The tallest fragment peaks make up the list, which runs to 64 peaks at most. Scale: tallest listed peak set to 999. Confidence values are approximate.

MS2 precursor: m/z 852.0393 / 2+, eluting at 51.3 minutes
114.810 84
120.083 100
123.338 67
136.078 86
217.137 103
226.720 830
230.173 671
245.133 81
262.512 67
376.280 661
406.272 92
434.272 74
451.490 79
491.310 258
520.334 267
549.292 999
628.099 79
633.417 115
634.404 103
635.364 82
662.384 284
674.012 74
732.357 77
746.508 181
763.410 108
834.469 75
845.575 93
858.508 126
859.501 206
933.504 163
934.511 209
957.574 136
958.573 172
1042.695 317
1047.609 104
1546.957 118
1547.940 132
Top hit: [+229.1629]-GFDLPVVLLGSK[+229.1629]
How sure: very high
Modifications: a TMT 6/10/11-plex tag on the N-terminus and a TMT 6/10/11-plex tag on K12
Theoretical neutral mass: 1702.0435 Da
Precursor error: +12.1 ppm
Matched intensity: 51%
Cleavages seen: 8 of 11
Neutral mass: 1702.064 Da
Fragment matches: 120.083 [imm(F)], 230.173 [cleaved tag], 376.280 [y1], 406.272 [a2], 434.272 [b2], 520.334 [y3], 549.292 [b3], 633.417 [y4], 662.384 [b4], 746.508 [y5], 845.575 [y6], 858.508 [b6], 957.574 [b7]

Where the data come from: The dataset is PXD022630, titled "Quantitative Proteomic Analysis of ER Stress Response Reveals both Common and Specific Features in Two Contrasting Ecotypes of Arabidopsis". Taxon: Arabidopsis thaliana. Conditions of this sample: material: whole seedlings. Digestion: trypsin. Fragmentation: HCD; instrument: Q Exactive.